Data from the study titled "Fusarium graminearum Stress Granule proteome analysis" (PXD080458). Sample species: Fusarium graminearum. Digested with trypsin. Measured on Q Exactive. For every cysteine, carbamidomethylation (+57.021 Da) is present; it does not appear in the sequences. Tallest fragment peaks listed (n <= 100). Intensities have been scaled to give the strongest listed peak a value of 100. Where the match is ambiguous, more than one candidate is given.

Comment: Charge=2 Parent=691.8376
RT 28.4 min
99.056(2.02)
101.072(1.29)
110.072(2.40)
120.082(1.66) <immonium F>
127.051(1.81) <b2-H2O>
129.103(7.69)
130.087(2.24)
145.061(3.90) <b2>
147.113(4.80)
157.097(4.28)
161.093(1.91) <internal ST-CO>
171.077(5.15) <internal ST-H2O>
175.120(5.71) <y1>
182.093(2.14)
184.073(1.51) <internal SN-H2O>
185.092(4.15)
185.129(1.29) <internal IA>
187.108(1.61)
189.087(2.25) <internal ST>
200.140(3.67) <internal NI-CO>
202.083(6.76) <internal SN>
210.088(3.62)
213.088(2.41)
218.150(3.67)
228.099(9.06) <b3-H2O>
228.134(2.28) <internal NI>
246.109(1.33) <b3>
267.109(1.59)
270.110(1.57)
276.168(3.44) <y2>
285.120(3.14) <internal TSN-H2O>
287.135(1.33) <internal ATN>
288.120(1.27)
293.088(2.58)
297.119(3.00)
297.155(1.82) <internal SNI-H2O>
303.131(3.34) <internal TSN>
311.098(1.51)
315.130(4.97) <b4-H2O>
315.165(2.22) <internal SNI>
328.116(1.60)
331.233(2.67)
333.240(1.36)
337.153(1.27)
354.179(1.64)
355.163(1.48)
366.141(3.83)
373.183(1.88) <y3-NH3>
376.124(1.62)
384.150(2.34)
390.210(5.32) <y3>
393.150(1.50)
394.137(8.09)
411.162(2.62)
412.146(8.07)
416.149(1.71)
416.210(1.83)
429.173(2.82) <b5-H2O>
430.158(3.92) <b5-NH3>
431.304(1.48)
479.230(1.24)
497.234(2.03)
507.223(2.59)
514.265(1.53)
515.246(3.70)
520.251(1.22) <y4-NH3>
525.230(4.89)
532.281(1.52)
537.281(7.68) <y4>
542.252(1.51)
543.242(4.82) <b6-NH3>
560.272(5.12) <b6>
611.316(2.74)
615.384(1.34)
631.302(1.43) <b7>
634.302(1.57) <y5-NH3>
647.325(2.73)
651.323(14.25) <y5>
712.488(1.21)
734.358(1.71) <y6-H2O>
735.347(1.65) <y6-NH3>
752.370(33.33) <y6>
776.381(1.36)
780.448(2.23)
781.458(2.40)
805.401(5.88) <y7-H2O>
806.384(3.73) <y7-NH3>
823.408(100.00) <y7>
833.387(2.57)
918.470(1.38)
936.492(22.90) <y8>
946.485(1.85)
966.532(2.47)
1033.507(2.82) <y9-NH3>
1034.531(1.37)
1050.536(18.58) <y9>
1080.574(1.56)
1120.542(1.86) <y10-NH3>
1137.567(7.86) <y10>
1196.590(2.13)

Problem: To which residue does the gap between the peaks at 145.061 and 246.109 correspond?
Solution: The step is 101.048; threonine (T) has residue mass 101.048 and matches it.

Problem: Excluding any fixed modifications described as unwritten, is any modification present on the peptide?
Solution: No modifications to list.

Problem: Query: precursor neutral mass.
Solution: 1381.661 Da, i.e. (m/z − 1.00728) × 2.

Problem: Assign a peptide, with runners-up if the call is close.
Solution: GSTSNIATNFNTR
Est. probability: 99%

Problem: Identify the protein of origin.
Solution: alcohol dehydrogenase (MDCFG202_LOCUS81794, A0A2H3HGV4, Gibberella zeae), residues 69 to 81 (other genes whose proteins hold it: 1).